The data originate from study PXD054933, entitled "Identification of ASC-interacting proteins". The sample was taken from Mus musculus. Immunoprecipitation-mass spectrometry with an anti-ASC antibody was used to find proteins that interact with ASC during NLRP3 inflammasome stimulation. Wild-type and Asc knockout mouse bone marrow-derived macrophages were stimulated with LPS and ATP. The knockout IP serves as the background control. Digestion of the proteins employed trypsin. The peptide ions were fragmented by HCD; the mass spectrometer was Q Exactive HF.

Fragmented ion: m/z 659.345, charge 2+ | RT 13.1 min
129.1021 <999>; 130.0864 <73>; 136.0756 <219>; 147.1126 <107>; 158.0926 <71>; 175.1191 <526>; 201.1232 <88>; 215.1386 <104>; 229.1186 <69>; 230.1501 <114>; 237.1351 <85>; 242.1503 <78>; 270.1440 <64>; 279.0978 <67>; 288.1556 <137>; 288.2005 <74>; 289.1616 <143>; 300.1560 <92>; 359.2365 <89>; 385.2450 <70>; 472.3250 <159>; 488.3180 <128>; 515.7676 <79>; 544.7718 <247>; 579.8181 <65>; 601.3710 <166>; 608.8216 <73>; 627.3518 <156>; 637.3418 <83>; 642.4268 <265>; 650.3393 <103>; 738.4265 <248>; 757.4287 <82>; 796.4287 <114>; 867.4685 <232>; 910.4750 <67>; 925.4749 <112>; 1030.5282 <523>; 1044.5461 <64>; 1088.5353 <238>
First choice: TK[+58.0055]YEHELALR
ID confidence: 70%
Explained peaks: 136.0756 Imm-Y, 158.0926 y1-NH3, 175.1191 y1, 270.1440 b2-H2O, 288.1556 b2, 288.2005 y2, 359.2365 y3, 472.3250 y4, 515.7676 y8++, 601.3710 y5, 608.8216 y9++, 650.3393 precursor-H2O++, 738.4265 y6, 867.4685 y7, 1030.5282 y8